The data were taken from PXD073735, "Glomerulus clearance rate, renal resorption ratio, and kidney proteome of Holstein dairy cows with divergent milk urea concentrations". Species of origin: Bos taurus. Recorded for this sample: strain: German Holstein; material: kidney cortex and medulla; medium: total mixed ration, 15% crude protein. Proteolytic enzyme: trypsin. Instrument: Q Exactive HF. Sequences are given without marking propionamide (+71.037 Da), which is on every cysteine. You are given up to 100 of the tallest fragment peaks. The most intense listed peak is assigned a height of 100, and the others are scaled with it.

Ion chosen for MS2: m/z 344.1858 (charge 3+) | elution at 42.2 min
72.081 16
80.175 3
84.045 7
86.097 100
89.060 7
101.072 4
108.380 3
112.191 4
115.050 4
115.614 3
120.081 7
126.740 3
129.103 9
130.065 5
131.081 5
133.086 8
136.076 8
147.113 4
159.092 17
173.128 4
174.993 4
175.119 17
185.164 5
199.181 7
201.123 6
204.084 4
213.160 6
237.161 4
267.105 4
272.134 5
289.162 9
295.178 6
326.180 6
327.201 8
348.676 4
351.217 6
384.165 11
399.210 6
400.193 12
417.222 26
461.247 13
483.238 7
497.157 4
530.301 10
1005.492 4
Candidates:
- GGWTVIQNR, 99%
PTMs: none; Monoisotopic mass: 1029.5356 Da; Precursor mass error: -0.0 ppm; Share of listed intensity explained: 65%; Backbone bonds with an ion: 5 of 8; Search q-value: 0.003; Species: Bos taurus
Interpreted peaks:
m/z 72.081: immonium V
m/z 84.045: immonium Q-17
m/z 86.097: immonium L/I
m/z 101.072: immonium Q
m/z 115.050: b2
m/z 159.092: immonium W
m/z 173.128: int TV-28
m/z 175.119: y1
m/z 185.164: int VI-28
m/z 201.123: int TV
m/z 213.160: int VI
m/z 272.134: y2-17
m/z 289.162: y2
m/z 384.165: b4-18
m/z 399.210: y3-18
m/z 400.193: y3-17
m/z 417.222: y3
m/z 483.238: b5-18
m/z 530.301: y4